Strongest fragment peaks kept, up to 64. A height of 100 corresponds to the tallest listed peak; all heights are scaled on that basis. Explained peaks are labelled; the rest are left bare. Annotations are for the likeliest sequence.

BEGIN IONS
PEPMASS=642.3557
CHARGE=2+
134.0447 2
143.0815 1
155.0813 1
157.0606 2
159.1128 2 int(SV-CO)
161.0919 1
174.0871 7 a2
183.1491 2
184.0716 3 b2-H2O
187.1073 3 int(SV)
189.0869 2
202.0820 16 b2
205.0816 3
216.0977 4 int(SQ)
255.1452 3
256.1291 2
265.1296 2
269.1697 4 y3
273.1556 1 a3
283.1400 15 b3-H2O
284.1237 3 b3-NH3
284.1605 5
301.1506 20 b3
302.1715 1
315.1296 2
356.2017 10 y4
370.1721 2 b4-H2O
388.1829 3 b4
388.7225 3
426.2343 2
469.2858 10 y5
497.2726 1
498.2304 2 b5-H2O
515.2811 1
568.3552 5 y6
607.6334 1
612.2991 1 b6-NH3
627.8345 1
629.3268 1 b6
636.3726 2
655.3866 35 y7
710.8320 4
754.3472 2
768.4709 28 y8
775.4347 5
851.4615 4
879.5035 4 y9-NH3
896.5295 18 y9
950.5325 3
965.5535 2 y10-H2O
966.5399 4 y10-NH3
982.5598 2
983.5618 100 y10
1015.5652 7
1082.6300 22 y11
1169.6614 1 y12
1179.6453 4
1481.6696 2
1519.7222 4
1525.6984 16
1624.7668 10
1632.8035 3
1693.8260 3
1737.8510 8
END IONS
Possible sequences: {"NSVSQISVLSGGK(+8)": "near certain"}
Precursor error: -0.3 ppm; Matched intensity: 73%; Bonds covered: 10 of 12; Taxon: Homo sapiens; Measured neutral mass: 1282.697 Da; Residues the ladder does not order: G11-K13

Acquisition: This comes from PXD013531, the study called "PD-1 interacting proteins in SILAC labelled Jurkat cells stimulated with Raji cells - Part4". Source species: Homo sapiens. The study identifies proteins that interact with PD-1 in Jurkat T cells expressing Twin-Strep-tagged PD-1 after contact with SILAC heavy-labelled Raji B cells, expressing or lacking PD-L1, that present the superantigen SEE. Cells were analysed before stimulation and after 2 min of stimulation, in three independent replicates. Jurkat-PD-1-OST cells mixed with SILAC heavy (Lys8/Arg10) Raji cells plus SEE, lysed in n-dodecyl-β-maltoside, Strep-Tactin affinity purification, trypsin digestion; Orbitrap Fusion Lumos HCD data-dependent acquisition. Experimental condition: strain: Jurkat T cells with heavy-labelled Raji B cells; material: PD-1-OST affinity-purified complexes from cell lysate; extract: Strep-Tactin affinity purification. Enzyme used for proteolysis: trypsin. The instrument in this experiment was Orbitrap Fusion Lumos. Fragments with a clear isotope pattern were recalculated as singly charged ions.